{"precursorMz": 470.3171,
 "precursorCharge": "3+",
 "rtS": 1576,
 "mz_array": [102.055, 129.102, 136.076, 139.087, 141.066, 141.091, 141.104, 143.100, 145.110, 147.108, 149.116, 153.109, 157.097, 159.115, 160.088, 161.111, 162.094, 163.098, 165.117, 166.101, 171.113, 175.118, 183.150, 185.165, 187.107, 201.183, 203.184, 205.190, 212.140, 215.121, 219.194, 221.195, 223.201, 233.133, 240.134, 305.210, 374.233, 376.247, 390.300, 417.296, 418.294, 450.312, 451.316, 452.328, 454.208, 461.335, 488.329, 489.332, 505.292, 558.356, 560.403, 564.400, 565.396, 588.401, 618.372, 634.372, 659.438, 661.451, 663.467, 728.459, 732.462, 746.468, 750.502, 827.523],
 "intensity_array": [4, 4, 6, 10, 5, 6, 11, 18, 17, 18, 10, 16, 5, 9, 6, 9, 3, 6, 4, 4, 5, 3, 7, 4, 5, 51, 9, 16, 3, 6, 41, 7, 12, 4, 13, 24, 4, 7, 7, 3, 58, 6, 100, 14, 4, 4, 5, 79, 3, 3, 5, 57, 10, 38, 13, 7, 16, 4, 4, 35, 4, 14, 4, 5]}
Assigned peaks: y1 451.316; y2 564.400; y3 663.467; y4 750.502; b1 418.294; b2 489.332; b3 588.401; b4 659.438; b5 746.468; b5-H2O 728.459; b6-H2O 827.523; a1 390.300; a2 461.335; a3 560.403; internal AV 171.113; internal SV 187.107; whole tag 305.210
Assignment: [+304.2054]-IAVASVLK[+304.2054] (very high)
Elemental formula: C51[13C]14H117N15[15N]2O16; Intensity explained: 51%; Cleavages seen: 7 of 7; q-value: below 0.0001; Protein match: Tetraspanin (A0A3Q1H4M6); Position in protein: 130-137; Observed mass: 1407.929 Da

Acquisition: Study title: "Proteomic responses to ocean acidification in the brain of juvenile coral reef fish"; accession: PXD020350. The sample was obtained from Acanthochromis polyacanthus. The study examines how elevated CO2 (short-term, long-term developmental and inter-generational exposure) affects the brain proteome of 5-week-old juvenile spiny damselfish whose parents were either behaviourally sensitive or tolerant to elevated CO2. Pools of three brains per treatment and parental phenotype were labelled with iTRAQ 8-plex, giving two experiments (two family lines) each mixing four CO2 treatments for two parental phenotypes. Conditions of this sample: material: whole brain; time: juvenile, 5 weeks old; extract: protein, tryptic peptides, SCX fractionated; mixed channels: control and elevated CO2 (short-term, long-term, inter-generational) for sensitive and tolerant parental phenotypes. Proteolysis was carried out with trypsin. Which instrument? Q Exactive HF.